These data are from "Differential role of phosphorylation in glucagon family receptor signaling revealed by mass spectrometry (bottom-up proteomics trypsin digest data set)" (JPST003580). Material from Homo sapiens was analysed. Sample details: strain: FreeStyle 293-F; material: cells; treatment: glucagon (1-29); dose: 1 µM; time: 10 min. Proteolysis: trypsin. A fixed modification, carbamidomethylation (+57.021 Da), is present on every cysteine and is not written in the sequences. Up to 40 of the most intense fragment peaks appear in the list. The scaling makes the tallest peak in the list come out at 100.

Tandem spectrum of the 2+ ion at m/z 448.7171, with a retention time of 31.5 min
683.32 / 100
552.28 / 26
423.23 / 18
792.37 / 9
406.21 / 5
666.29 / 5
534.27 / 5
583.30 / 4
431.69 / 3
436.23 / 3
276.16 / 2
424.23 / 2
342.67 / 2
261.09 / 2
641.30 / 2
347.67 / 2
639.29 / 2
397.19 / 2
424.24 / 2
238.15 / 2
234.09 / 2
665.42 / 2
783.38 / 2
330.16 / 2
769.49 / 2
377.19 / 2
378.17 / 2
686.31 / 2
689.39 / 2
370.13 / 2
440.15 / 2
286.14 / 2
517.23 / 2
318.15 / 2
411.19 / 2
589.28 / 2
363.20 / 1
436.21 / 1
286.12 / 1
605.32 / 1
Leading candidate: NVMEFTR (99%)
Modifications: none
Formula: C38H61N11O12S
Monoisotopic mass: 895.4222 Da
Explained intensity: 71%
Bond coverage: 4 of 6
Source protein: Myosin-10 (MYH10, P35580)
Location: 388-394
Neutral mass: 895.420 Da
Explained peaks:
683.32 / 100 y5
552.28 / 26 y4
423.23 / 18 y3
792.37 / 9 unknown
406.21 / 5 y3-NH3
666.29 / 5 y5-NH3
534.27 / 5 y4-H2O
583.30 / 4 unknown
431.69 / 3 unknown
436.23 / 3 unknown
276.16 / 2 y2
424.23 / 2 unknown
342.67 / 2 unknown
261.09 / 2 internal ME
641.30 / 2 unknown
347.67 / 2 unknown
639.29 / 2 unknown
397.19 / 2 unknown
424.24 / 2 unknown
238.15 / 2 unknown
234.09 / 2 unknown
665.42 / 2 unknown
783.38 / 2 unknown
330.16 / 2 unknown
769.49 / 2 unknown
377.19 / 2 unknown
378.17 / 2 unknown
686.31 / 2 unknown
689.39 / 2 unknown
370.13 / 2 unknown
440.15 / 2 unknown
286.14 / 2 unknown
517.23 / 2 unknown
318.15 / 2 unknown
411.19 / 2 unknown
589.28 / 2 unknown
363.20 / 1 unknown
436.21 / 1 unknown
286.12 / 1 unknown
605.32 / 1 unknown